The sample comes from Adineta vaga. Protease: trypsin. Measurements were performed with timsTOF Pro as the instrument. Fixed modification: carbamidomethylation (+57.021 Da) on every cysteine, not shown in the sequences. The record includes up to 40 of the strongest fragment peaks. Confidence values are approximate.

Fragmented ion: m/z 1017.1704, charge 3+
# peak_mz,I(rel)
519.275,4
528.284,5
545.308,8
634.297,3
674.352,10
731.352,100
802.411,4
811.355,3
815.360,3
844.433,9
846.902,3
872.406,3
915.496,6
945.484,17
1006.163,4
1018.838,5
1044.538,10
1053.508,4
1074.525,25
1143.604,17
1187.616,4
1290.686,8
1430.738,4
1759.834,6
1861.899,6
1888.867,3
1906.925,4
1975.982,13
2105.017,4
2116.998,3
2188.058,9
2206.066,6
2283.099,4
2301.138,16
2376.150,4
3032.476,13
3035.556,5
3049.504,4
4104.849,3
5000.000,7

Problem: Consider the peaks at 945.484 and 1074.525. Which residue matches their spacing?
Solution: Difference 129.041, in line with glutamate (E) (residue mass 129.043).

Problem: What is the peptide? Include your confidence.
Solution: GIFNLEQLEVFSAADNNLETIPDALCR - 99%

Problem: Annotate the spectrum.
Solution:
m/z 519.275: y4+
m/z 528.284: b5-NH3+
m/z 545.308: b5+
m/z 634.297: y5+
m/z 674.352: b6+
m/z 731.352: y6+
m/z 802.411: b7+
m/z 844.433: y7+
m/z 915.496: b8+
m/z 945.484: y8+
m/z 1044.538: b9+
m/z 1074.525: y9+
m/z 1143.604: b10+
m/z 1187.616: y10+
m/z 1290.686: b11+
m/z 1430.738: b13-H2O+
m/z 1759.834: y16+
m/z 1975.982: b18+
m/z 2105.017: b19+
m/z 2116.998: y19-H2O+
m/z 2188.058: b20-H2O+
m/z 2206.066: b20+
m/z 2301.138: b21-H2O+
m/z 2376.150: y21+
m/z 3049.504: parent+